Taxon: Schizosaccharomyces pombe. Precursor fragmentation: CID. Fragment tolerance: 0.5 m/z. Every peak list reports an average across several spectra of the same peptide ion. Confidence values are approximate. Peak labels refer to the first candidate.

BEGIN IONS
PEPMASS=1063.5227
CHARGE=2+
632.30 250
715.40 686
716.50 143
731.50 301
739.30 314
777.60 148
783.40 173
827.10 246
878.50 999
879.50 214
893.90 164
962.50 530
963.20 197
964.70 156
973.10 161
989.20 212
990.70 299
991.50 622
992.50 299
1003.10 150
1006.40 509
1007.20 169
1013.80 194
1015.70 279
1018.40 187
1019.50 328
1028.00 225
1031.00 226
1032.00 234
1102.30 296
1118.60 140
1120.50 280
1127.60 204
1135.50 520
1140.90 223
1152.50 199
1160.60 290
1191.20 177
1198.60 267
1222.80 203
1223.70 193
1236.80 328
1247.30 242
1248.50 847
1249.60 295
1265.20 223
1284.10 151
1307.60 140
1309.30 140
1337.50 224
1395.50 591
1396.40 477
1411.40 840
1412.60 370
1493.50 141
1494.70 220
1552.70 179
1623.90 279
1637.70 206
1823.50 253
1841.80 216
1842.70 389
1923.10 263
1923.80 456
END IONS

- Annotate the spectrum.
  632.30 = b5, 715.40 = y6, 716.50 = y6 isotope, 731.50 = b6, 878.50 = y7 or b7, 991.50 = b8, 992.50 = b8 isotope, 1006.40 = y8, 1120.50 = b9, 1135.50 = y9, 1248.50 = y10, 1249.60 = y10 isotope, 1395.50 = y11, 1396.40 = y11 isotope, 1411.40 = b11, 1412.60 = b11 isotope, 1494.70 = y12, 1623.90 = y13, 1637.70 = b13, 1841.80 = y15

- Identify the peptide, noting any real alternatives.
  1. FHAFEVFLEQYPEWVGK - 0.99